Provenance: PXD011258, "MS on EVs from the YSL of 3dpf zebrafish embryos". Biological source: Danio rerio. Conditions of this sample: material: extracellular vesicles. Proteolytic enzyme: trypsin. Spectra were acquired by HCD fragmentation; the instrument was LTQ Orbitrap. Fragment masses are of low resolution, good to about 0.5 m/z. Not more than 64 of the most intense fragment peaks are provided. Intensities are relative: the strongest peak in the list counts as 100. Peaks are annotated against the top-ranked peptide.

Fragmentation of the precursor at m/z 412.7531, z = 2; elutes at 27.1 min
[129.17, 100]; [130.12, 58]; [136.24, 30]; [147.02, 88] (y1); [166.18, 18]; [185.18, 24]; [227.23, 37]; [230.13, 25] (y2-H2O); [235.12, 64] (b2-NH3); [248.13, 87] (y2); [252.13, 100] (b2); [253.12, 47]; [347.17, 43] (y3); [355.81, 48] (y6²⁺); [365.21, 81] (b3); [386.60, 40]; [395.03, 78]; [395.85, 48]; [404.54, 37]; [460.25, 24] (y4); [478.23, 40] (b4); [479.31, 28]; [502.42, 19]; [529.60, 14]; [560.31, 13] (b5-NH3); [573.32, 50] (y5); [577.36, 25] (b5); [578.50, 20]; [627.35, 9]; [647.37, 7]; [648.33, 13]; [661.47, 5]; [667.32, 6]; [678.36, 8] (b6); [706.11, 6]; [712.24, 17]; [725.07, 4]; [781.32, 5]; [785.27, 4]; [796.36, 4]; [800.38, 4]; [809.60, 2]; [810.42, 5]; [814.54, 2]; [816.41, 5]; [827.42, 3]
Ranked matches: {"NHIIVTK": "99%"}
PTMs: none
Molecular formula: C37H65N11O10
Precursor mass error: +0.1 ppm
Intensity explained: 50%
Cleavage: one end was not made by the enzyme
Order not fixed by the main ion series: none